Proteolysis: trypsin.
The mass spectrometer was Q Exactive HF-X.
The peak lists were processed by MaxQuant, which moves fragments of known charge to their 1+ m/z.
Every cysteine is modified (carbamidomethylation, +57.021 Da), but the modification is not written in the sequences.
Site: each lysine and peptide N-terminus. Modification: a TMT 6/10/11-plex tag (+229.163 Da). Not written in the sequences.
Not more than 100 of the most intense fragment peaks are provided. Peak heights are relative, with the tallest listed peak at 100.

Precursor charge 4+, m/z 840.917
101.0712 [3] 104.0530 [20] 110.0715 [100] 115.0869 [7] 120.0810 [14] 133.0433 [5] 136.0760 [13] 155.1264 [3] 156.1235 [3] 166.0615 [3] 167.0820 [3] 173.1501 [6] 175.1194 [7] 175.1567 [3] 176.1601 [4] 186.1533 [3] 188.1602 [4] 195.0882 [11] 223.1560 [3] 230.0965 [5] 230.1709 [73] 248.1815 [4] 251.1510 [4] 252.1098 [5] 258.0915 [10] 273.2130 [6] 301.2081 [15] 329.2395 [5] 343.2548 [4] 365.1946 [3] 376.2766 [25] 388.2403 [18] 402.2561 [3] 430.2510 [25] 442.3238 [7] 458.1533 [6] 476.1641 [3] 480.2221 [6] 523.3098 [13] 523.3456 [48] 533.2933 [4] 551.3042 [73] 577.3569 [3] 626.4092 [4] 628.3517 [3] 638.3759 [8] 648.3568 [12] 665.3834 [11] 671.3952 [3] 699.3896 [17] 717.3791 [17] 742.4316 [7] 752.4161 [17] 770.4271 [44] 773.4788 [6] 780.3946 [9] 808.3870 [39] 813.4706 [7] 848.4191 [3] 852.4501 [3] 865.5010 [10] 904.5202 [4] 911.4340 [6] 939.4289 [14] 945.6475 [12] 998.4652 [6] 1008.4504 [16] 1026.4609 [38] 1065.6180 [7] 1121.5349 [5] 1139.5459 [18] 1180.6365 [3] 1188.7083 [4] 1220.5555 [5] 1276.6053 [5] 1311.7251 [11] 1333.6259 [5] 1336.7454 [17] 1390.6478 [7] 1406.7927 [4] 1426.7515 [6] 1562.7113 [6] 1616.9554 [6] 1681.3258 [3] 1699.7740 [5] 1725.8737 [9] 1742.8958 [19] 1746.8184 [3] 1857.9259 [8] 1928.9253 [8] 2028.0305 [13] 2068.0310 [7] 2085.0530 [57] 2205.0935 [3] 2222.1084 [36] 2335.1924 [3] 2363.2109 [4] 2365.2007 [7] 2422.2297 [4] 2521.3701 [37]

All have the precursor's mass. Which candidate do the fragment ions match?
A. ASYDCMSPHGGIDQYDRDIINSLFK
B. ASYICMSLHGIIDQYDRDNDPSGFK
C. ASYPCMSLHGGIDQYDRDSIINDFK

C (ASYPCMSLHGGIDQYDRDSIINDFK).

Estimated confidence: confident
Peak identities: 110.0715 (H immonium), 230.1709 (intact tag), 551.3042 (b3), 2085.0530 (y16), 523.3456 (y2), 808.3870 (b5), 1026.4609 (b7), 2222.1084 (y17), 376.2766 (y1), 104.0530 (M immonium), 1742.8958 (y12), 388.2403 (b2), 1139.5459 (b8), 1336.7454 (y9), 752.4161 (y4), 717.3791 (y10-H2O^2), 1008.4504 (b7-H2O), 301.2081 (b1), 120.0810 (F immonium), 939.4289 (b6), 136.0760 (Y immonium), 2028.0305 (y15), 523.3098 (a3), 648.3568 (b4), 195.0882 (int. HG), 865.5010 (y5), 258.0915 (int. PC), 780.3946 (a5), 1725.8737 (y12-NH3), 1857.9259 (y13), 638.3759 (y3), 2068.0310 (y16-NH3), 1390.6478 (b11), 1065.6180 (y7), 998.4652 (a7), 911.4340 (a6), 273.2130 (a1), 252.1098 (int. HGG), 1333.6259 (b10), 1276.6053 (b9), 230.0965 (int. PC-CO), 1121.5349 (b8-H2O), 133.0433 (C(cam) immonium), 251.1510 (int. LH), 533.2933 (b3-H2O), 2422.2297 (y19), 2335.1924 (y18), 223.1560 (int. LH-CO), 2205.0935 (y17-NH3), 476.1641 (int. PCMS), 1180.6365 (y8), 101.0712 (Q immonium), 1746.8184 (b14), 365.1946 (int. LHGG)